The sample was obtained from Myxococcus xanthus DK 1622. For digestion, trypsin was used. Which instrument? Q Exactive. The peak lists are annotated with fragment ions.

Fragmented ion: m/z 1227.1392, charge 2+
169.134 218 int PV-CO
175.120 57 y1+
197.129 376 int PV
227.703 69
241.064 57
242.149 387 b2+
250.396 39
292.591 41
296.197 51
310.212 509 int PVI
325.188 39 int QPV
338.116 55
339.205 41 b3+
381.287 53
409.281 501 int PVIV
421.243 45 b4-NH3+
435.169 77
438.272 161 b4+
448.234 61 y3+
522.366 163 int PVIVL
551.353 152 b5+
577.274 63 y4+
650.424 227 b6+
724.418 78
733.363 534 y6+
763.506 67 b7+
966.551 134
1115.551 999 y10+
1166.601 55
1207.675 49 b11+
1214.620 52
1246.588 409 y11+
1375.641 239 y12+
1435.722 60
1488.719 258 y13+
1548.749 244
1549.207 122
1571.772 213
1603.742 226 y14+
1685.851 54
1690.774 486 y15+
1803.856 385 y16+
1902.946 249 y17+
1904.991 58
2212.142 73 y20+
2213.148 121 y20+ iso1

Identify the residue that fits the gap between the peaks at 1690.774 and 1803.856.
The gap equals 113.082 and corresponds to leucine or isoleucine (L/I), which has a residue mass of 113.084.

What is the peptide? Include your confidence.
LQPVIVLSDLEMPGLDGVELC[Carbamidomethyl]R - near certain

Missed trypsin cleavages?
Count: 0.

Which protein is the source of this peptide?
Response regulator/adenylate cyclase (MXAN_7396, Q1CVS0), residues 195 to 216.

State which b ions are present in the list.
b2, b3, b4, b5, b6, b7 and b11.